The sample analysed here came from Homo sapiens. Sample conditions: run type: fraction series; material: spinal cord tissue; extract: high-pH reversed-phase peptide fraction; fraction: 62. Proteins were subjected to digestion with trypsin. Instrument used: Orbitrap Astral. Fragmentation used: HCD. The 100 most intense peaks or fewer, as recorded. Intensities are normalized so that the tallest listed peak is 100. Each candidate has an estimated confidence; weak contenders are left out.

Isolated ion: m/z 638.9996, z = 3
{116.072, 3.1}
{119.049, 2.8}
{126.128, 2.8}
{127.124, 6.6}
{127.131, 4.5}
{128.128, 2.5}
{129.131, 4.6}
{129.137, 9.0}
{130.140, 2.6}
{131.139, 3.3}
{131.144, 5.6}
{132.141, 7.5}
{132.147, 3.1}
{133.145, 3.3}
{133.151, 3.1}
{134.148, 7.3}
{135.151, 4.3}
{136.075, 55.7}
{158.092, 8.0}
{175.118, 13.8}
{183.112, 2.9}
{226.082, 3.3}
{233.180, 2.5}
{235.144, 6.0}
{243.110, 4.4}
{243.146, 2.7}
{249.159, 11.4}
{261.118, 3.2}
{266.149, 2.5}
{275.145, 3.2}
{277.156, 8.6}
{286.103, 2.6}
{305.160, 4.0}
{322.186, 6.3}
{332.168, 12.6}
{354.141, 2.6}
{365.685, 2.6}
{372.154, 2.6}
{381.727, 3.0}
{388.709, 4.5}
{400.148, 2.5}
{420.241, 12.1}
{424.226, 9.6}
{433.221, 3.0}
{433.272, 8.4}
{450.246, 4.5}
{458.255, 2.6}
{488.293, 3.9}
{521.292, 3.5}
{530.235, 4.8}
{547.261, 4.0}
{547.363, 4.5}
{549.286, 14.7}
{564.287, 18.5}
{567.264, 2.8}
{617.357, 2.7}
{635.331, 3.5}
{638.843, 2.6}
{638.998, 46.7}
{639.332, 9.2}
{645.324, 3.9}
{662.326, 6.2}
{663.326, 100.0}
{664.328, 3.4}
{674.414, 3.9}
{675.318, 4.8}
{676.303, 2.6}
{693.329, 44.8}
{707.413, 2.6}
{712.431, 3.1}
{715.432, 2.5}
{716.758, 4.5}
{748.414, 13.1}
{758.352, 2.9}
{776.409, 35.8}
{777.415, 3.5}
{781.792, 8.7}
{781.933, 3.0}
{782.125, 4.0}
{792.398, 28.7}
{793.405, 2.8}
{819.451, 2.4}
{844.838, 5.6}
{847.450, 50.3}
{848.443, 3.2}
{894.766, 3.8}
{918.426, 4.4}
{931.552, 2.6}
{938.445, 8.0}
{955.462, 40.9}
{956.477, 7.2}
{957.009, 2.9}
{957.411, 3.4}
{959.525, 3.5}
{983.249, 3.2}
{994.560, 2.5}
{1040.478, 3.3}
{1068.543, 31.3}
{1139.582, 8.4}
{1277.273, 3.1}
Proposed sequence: [TMTpro]-DENLALYVENQFR - 99%
Modifications: a TMTpro tag on the N-terminus
Bond coverage: 12 of 12
Protein's organism: Homo sapiens
Measured neutral mass: 1913.977 Da
Residues the ladder does not order: none
What each peak is: b3 = 663.33, imm. Y = 136.08, b5 = 847.45, parent^3 = 639.00, y5 = 693.33, y7 = 955.46, b4 = 776.41, y8 = 1068.54, y6 = 792.40, y4 = 564.29, b2 = 549.29, y1 = 175.12, a4 = 748.41, b1 = 420.24, int LY-CO = 249.16, parent^3 13C = 639.33, tag reporter = 129.14, int LY = 277.16, y9 = 1139.58, y1-NH3 = 158.09, tag reporter = 132.14, tag reporter = 134.15, tag reporter = 127.12, y2 = 322.19, tag reporter = 131.14, y5-H2O = 675.32, tag reporter = 129.13, y3 = 450.25, tag reporter = 127.13, int NQ = 243.11, tag reporter = 135.15, y2-NH3 = 305.16, y4-NH3 = 547.26, b4 13C = 777.42, a3 = 635.33, a2 = 521.29, b3 13C = 664.33, tag reporter = 131.14, tag reporter = 133.15, tag reporter = 133.15, tag reporter = 132.15, y3-NH3 = 433.22, y6 13C = 793.41, tag reporter = 126.13, tag reporter = 130.14, y5-NH3 = 676.30, tag reporter = 128.13, a5 = 819.45